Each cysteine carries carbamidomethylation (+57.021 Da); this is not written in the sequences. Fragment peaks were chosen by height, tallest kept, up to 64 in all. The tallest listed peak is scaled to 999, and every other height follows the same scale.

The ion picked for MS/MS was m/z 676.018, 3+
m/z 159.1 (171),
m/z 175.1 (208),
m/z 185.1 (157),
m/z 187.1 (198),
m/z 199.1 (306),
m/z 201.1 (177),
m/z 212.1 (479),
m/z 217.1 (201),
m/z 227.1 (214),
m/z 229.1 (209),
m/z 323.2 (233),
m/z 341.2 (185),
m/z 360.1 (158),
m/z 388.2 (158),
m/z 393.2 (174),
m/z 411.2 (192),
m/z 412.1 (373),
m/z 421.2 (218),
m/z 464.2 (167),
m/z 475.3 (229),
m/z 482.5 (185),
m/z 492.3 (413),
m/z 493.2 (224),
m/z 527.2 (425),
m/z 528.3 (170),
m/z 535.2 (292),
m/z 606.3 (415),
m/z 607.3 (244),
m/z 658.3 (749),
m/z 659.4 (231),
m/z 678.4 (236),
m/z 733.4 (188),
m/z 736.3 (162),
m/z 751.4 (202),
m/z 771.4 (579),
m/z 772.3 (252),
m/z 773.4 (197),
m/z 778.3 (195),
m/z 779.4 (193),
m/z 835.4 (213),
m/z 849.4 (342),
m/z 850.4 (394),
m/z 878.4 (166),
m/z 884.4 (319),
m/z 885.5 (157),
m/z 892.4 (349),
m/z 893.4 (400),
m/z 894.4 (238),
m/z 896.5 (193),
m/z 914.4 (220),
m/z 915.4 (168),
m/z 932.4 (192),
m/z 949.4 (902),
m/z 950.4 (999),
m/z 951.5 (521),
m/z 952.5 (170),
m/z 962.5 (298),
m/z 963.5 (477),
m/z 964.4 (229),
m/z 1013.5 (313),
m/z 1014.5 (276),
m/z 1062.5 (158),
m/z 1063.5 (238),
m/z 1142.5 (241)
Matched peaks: 212.1 [y2] | 323.2 [y3-H2O] | 341.2 [y3] | 412.1 [y4] | 527.2 [y5] | 528.3 [y5 isotope] | 658.3 [y6] | 659.4 [y6 isotope] | 733.4 [b7-H2O] | 751.4 [b7] | 771.4 [y7] | 772.3 [y7 isotope] | 884.4 [y8] | 885.5 [y8 isotope] | 896.5 [b8-H2O] | 914.4 [b8] | 949.4 [y17²⁺] | 1013.5 [y9 or b9] | 1142.5 [b10]
Proposed sequence: EK[Label:13C(6)15N(2)]VGEVTYVELLMDAEGK[Label:13C(6)15N(2)] [firm, 98%]
Elemental formula: C76[13C]12H144N16[15N]4O31S
Intensity explained: 35%
Protein's organism: Homo sapiens
Order not shown by the fragments: K2-T7, V9-E10, G17-K18

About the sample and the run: The sample material stems from Homo sapiens. The peptides were measured on Orbitrap Fusion. Fragment tolerance: 0.5 m/z.